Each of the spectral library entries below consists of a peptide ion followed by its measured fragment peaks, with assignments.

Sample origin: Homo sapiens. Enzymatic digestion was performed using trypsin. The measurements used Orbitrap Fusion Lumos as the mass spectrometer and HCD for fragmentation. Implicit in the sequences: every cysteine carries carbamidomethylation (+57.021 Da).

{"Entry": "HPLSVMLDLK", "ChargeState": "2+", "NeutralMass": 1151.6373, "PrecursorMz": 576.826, "msms": [[110.0710,2456,"H immonium"],[120.0805,1189],[129.1020,1405,"y1-H2O"],[130.0861,644,"y1-NH3"],[136.0755,1570],[147.1126,1180,"y1"],[167.0552,610],[175.1188,558],[183.1491,528,"int(PL-CO)"],[201.1233,562,"int(LS)"],[207.1126,616],[211.1438,484,"int(PL)"],[229.1181,323,"int(LD)"],[235.1189,1927,"b2"],[239.0948,1673],[249.1232,789],[249.1596,314],[260.1969,2788,"y2"],[285.0099,1295],[299.0617,1642],[330.1450,543],[330.1924,892,"b3-H2O"],[348.6935,414],[355.0701,9999],[359.2411,315],[360.1589,297,"int(MLD)"],[373.0803,563],[375.2241,315,"y3"],[392.2098,355],[415.0374,783],[418.9962,613],[506.2660,496],[508.2971,1577,"y9^2"],[558.8157,332],[559.3199,1171],[560.2800,327],[563.7780,702],[567.8212,5346,"parent-H2O^2"],[602.3524,391],[619.3478,416,"y5"],[620.8226,302],[665.3467,463,"b6"],[694.3101,468],[696.3766,311],[718.4162,342,"y6"],[722.3650,408],[726.9104,1517],[733.3920,566],[734.3941,1115],[756.3961,832],[783.4142,411],[804.4293,382],[805.4443,2639,"y7"],[872.4571,490],[875.4464,3303,"b8-H2O"],[876.4687,1147],[893.4548,1803,"b8"],[898.4375,731],[918.5332,1857,"y8"],[971.5271,384],[988.5275,470,"b9-H2O"],[1006.5374,478,"b9"],[1015.5865,3938,"y9"],[1126.5490,512]]}
Reliability: 99%

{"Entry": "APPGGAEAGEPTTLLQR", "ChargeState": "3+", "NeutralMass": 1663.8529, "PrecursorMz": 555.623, "msms": [[141.1021,513,"a2"],[147.1126,425],[169.0970,601,"b2"],[171.1127,386],[175.1188,808,"y1"],[185.1648,965],[187.1440,6679],[199.1079,315],[213.1597,791],[215.1389,2386],[246.1561,307],[341.2180,1089],[396.7409,338],[414.7510,2265,"y7^2"],[416.2623,804,"y3"],[442.2292,301],[474.9293,372],[509.2343,313,"int(PPGGAE)"],[521.9387,483],[529.3460,859,"y4"],[541.8209,514],[542.3220,691],[543.3622,397],[549.3014,754],[549.6343,1384],[560.2790,561],[580.2726,1017,"b7"],[580.3537,560],[622.2990,453],[630.3938,1741,"y5"],[651.3103,637,"b8"],[669.2830,525],[694.3781,332],[695.3815,716],[696.3831,891],[708.3324,1206,"b9"],[711.3910,349],[730.8800,343],[731.4420,1539,"y6"],[739.8836,1156,"y15-H2O^2"],[741.4246,550],[748.8900,458,"y15^2"],[749.3855,851],[751.4599,316],[766.3356,571],[782.4016,421],[785.3619,1138],[785.4627,632],[786.4626,776],[809.3798,478,"a10"],[810.4848,840,"y7-H2O"],[823.4376,553],[824.4420,1050],[828.4943,3093,"y7"],[837.3746,2440,"b10"],[884.3864,310],[893.4723,731],[894.4754,3938],[895.4783,9999],[897.4573,1451],[898.4496,1824],[996.5434,432,"y9-H2O"],[1082.6309,345],[1083.6335,385]]}
Reliability: 99%